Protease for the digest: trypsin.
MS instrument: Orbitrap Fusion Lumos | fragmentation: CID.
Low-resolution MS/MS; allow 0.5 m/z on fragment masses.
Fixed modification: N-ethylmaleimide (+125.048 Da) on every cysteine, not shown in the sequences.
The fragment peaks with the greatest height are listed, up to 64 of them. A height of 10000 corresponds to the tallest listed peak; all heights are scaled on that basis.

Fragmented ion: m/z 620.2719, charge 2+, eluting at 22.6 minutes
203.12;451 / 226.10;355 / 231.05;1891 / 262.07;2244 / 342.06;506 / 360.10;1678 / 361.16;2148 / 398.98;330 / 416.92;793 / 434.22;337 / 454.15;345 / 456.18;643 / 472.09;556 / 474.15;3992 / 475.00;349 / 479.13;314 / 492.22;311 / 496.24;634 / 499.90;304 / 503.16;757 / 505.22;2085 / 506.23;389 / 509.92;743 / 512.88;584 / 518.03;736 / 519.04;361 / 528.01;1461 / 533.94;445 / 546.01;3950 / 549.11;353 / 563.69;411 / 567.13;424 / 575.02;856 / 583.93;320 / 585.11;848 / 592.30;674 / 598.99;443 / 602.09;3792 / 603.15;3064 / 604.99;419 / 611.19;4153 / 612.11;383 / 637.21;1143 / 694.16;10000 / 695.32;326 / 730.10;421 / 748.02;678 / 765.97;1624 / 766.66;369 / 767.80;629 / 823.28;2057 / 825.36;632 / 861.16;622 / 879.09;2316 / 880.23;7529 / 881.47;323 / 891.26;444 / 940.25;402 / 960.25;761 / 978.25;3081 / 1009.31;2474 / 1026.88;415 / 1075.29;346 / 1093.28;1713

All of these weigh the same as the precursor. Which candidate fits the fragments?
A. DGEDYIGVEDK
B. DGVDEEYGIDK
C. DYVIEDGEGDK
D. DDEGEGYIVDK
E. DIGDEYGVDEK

D fits best.

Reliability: very strong, 99%
Peak assignments: y2 (262.07) | y3 (361.16) | y4 (474.15) | y5 (637.21) | y6 (694.16) | y7 (823.28) | y8 (880.23) | y9 (1009.31) | y9^2 (505.22) | b2 (231.05) | b3 (360.10) | b4 (416.92) | b5 (546.01) | b7 (765.97) | b8 (879.09) | b9 (978.25) | b10 (1093.28) | y4-H2O (456.18) | b3-H2O (342.06) | b4-H2O (398.98) | b5-H2O (528.01) | b6-H2O (585.11) | b7-H2O (748.02) | b8-H2O (861.16) | b9-H2O (960.25) | b10-H2O (1075.29) | a5 (518.03) | a6 (575.02) | precursor-H2O^2 (611.19) | y4 13C (475.00) | y6 13C (695.32)